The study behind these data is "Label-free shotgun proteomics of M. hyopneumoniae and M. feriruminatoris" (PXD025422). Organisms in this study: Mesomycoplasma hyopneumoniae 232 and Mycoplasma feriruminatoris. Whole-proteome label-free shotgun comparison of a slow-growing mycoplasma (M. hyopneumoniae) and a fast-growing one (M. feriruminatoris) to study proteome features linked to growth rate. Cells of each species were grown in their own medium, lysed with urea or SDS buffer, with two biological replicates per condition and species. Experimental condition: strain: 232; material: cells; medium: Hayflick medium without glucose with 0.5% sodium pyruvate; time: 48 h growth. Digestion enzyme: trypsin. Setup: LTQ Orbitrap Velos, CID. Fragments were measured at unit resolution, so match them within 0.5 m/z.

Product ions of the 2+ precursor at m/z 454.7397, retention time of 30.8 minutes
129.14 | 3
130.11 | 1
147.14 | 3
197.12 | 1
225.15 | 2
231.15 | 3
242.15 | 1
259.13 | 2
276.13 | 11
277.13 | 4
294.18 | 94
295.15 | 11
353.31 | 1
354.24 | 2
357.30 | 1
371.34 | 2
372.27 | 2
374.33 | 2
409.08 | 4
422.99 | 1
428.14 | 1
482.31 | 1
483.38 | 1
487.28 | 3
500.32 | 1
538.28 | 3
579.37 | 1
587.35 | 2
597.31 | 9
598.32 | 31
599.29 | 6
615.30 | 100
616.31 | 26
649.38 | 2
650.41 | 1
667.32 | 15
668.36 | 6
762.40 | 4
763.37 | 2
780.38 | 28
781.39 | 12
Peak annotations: y1 at 147.14; y2 at 294.18; y3 at 409.08; y4 at 538.28; y5 at 667.32; y6 at 780.38; b3 at 371.34; b4 at 500.32; b5 at 615.30; y1-18 at 129.14; y2-18 at 276.13; y5-18 at 649.38; b3-17 at 354.24; b5-18 at 597.31; b5-17 at 598.32; b5-17+i at 599.29; b5+i at 616.31; y5-18+i at 650.41; y5+i at 668.36; y6+i at 781.39
Best match: KLEEDFK - 0.99
Mods: none
Elemental formula: C41H65N9O14
Calculated mass: 907.4651 Da
Explained intensity: 88%
Cleavages seen: 6 of 6
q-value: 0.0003
Residues the ladder does not order: none